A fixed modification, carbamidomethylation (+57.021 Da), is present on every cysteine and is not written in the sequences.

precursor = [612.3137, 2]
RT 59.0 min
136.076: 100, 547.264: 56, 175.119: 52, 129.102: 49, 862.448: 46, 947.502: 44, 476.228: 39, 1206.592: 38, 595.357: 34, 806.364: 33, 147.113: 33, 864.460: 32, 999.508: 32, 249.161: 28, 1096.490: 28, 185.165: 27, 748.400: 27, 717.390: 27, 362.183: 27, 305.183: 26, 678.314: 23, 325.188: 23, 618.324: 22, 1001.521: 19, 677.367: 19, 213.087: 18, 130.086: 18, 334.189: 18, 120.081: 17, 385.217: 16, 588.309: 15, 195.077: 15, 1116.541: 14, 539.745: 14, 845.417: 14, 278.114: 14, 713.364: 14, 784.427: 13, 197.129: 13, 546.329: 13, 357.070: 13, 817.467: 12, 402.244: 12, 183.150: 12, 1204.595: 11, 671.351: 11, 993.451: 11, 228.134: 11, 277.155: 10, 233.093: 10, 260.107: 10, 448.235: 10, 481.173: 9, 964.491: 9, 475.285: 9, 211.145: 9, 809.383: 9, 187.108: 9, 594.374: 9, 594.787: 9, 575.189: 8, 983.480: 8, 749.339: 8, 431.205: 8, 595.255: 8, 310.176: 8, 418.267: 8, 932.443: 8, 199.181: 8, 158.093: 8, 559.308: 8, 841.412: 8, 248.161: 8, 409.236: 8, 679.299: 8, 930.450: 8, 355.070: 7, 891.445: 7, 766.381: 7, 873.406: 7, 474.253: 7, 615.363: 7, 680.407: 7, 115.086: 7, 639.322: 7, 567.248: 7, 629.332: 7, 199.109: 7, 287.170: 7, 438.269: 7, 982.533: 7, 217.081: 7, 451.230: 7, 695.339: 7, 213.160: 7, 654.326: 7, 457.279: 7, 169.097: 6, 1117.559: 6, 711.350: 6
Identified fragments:
y1+: 147.113
y2+: 248.161
y3+: 305.183
y4+: 418.267
y5+: 475.285
y6+: 546.329
y7+: 677.367
y8+: 748.400
y9+: 862.448
y10+: 999.508
b3+: 362.183
b4+: 476.228
b5+: 547.264
b6+: 678.314
b7+: 749.339
b8+: 806.364
y1-H2O+: 129.102
y1-NH3+: 130.086
y3-H2O+: 287.170
y5-H2O+: 457.279
y9-NH3+: 845.417
b9-H2O++: 451.230
a2+: 197.129
a3+: 334.189
a4+: 448.235
internal-GIG: 228.134
internal-MAG: 260.107
ID: (pyro)-QLHNAMAGIGTK (prob. 0.99)
Chemical formula: C52H86N16O16S; Calculated mass: 1222.6128 Da; Matched intensity: 35%; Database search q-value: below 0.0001; Residues the ladder does not order: Q1-L2

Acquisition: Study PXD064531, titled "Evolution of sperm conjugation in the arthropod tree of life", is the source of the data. The study traces how sperm conjugation evolved across arthropods and uses comparative proteomics of spermatostyles (sperm conjugate structures) from true bugs to test for molecular convergence with beetles. Spermatostyles pooled from several males were prepared in two replicate samples per species, each split into four gel slices. Sample conditions: organism: Cuerna striata; material: spermatostyles (pooled from several males); extract: SDS-PAGE gel slice, in-gel tryptic digest; fraction: gel slice 3. Proteolysis: trypsin. Spectrometer: Orbitrap Fusion Lumos.